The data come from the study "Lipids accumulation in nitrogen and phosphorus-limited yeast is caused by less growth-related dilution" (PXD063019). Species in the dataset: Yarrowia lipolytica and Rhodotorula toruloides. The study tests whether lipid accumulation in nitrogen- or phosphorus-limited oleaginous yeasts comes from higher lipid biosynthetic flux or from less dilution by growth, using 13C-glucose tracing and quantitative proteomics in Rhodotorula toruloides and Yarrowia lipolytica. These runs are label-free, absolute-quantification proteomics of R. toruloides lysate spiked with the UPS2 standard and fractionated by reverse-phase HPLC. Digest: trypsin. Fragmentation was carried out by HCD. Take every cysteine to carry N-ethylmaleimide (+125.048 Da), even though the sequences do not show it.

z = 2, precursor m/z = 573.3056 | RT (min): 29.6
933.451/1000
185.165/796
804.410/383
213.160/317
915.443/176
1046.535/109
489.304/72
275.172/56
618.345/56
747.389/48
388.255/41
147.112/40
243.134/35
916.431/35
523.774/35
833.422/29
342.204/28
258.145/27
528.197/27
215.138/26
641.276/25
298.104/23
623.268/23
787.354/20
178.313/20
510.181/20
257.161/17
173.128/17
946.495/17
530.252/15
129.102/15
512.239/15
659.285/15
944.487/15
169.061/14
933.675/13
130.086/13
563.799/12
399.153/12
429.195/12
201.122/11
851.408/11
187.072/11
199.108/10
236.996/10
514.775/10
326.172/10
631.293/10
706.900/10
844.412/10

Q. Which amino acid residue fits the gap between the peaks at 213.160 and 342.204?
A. The gap is 129.044, which matches glutamate (E), residue mass 129.043.

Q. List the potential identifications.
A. VIEGEETLQK, probability 99%

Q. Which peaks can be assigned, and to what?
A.
- y1-H2O, 129.10
- y1-NH3, 130.09
- y1, 147.11
- internal EG-H2O, 169.06
- a2, 185.17
- internal EG, 187.07
- b2, 213.16
- internal TL, 215.14
- internal IE, 243.13
- y2-H2O, 257.16
- y2-NH3, 258.15
- y2, 275.17
- b3, 342.20
- y3, 388.26
- internal IEGE, 429.20
- y4, 489.30
- y9^2, 523.77
- y5, 618.35
- y6, 747.39
- y7, 804.41
- y8-H2O, 915.44
- y8-NH3, 916.43
- y8, 933.45
- y9, 1046.54

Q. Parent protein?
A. Peptidyl-prolyl cis-trans isomerase (FGENESH: predicted gene_5.30, A0A0K3CA44, Rhodotorula toruloides), residues 138 to 147; number of other genes with the same peptide: 1.

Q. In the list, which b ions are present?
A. b2 and b3.

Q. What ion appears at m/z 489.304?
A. m/z 489.304 is identified as y4, representing the last 4 residues (TLQK), charge 1+.